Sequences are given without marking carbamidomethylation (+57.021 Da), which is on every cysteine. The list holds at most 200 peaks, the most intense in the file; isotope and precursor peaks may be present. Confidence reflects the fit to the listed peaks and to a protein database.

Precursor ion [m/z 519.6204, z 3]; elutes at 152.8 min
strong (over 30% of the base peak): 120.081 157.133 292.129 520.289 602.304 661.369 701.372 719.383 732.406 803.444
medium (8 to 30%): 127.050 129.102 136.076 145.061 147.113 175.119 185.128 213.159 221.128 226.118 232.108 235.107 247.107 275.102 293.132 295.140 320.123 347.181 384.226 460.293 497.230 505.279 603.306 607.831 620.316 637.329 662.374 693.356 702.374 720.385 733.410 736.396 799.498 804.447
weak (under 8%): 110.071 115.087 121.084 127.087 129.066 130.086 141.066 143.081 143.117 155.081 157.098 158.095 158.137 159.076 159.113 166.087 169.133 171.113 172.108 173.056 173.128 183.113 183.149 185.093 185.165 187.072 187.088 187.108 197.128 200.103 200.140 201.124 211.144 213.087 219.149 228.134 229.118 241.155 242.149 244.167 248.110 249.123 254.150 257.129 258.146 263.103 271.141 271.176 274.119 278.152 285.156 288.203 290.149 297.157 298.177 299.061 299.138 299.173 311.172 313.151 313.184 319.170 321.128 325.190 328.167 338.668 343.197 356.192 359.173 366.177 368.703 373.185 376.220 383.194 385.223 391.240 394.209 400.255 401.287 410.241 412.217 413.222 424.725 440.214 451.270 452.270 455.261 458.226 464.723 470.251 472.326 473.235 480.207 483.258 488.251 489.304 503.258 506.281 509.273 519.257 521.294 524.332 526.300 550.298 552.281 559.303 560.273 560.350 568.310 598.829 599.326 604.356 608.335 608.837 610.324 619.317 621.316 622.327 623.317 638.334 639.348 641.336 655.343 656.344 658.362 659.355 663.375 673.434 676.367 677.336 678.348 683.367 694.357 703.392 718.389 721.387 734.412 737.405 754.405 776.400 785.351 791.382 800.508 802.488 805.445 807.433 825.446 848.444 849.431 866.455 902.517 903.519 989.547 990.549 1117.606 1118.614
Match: ALGTPGASVAAGVNLMK
Reliability: 0.99
Modifications: none | Neutral mass: 1555.839 Da | Residues the ladder does not order: A1-L2, G6-A7
Ion assignments: 147.113 = y1, 278.152 = y2, 391.240 = y3, 505.279 = y4, 604.356 = y5, 661.369 = y6, 732.406 = y7, 803.444 = y8, 902.517 = y9, 989.547 = y10, 1117.606 = y12, 559.303 = y12^2, 607.831 = y13^2, 658.362 = y14^2, 185.128 = b2, 242.149 = b3, 343.197 = b4, 568.310 = b7, 655.343 = b8, 754.405 = b9, 825.446 = b10, 129.102 = y1-18, 130.086 = y1-17, 488.251 = y4-17, 598.829 = y13-18^2, 678.348 = y15-17^2, 325.190 = b4-18, 550.298 = b7-18, 637.329 = b8-18, 736.396 = b9-18, 807.433 = b10-18, 157.133 = a2, 200.103 = internal AAG, 226.118 = internal PGA, 228.134 = internal AGV, 258.146 = internal ASV, 271.141 = internal GVN, 299.173 = internal VAAG, 313.151 = internal GTPG, 359.173 = internal NLM, 384.226 = internal GVNL, 412.217 = internal PGASV, 483.258 = internal PGASVA, 158.137 = a2 13C, 506.281 = y4 13C, 599.326 = y13-18^2 13C, 608.335 = y13^2 13C, 608.837 = y13^2 13C2, 638.334 = b8-18 13C, 656.344 = b8 13C, 662.374 = y6 13C, 663.375 = y6 13C2, 733.410 = y7 13C, 734.412 = y7 13C2, 737.405 = b9-18 13C, 804.447 = y8 13C, 805.445 = y8 13C2, 903.519 = y9 13C, 990.549 = y10 13C, 1118.614 = y12 13C

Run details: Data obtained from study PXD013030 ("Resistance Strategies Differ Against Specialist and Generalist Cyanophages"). Sample conditions: organism: Synechococcus; treatment: uninfected. Digested with trypsin. MS/MS on Q Exactive, fragmentation by HCD.